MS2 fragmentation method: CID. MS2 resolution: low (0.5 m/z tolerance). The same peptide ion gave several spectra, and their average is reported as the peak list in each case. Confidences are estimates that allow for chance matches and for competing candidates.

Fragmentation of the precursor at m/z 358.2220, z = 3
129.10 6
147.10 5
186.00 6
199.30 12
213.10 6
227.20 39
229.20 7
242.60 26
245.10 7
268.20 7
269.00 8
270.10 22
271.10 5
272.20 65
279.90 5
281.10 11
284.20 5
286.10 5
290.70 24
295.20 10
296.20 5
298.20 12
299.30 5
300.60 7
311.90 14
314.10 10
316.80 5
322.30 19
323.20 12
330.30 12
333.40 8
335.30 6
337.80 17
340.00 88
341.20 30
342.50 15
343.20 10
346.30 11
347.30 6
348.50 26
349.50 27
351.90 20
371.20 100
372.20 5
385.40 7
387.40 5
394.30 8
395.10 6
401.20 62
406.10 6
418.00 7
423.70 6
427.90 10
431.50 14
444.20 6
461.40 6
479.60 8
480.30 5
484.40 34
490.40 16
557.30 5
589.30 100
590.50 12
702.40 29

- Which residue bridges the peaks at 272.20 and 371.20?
  The gap is 99.00, which matches valine (V), residue mass 99.07.

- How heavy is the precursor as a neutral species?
  Mass (neutral) 1071.644 Da, computed as (m/z − 1.00728) × 3.

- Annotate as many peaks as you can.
  y2 +PR = 272.20 | y3 +V = 371.20 | y4 +L = 484.40 | y4^2 = 242.60 | b4 = 490.40 | b5 +V = 589.30 | b5^2 = 295.20 | b6 +L = 702.40 | b6^2 = 351.90 | b7^2 +V = 401.20 | y3 iso1 = 372.20

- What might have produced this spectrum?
  KVFDVLVPR
Confidence: 0.99

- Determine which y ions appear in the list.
  y2, y3 and y4.

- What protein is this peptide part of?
  Large ribosomal subunit protein bL17m (mrpl8, O94345), residues 81 to 89.

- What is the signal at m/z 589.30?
  m/z 589.30 is identified as b5, representing the first 5 residues (KVFDV), charge 1+.

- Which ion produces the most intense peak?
  m/z 371.20 corresponds to y3, i.e. the last 3 residues (VPR), charge 1+.